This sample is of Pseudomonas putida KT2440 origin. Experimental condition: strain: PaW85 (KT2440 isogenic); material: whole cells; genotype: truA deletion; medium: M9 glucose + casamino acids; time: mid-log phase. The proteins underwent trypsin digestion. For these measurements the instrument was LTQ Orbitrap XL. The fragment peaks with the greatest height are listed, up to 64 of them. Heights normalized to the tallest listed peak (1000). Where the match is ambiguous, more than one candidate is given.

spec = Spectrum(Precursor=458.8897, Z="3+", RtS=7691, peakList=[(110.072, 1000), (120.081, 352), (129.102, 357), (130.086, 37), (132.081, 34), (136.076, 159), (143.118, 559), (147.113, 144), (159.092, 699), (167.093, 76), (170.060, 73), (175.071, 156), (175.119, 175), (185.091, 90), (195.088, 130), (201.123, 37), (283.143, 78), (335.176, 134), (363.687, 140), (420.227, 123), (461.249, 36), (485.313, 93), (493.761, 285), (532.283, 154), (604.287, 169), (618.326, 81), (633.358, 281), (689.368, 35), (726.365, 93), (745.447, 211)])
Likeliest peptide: DSWFLGHATGQR (confidence 0.99)
Modifications: none
Formula: C61H87N19O18
Monoisotopic mass: 1373.6476 Da
Mass error: -0.3 ppm
Explained intensity: 59%
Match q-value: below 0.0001
Protein: DNA 3'-5' helicase (PP_2565, Q88JT2)
Taxon: Pseudomonas putida
Order not fixed by the main ion series: D1-W3, T9-Q11
Ions assigned:
immonium H 110.072
immonium W 159.092
immonium F 120.081
y9++ 493.761
y1+ 175.119
a2+ 175.071
y5+ 532.283
y7++ 363.687
y6++ 335.176
int. GH 195.088
y8++ 420.227
y7+ 726.365
int. GH-CO 167.093
y4+ 461.249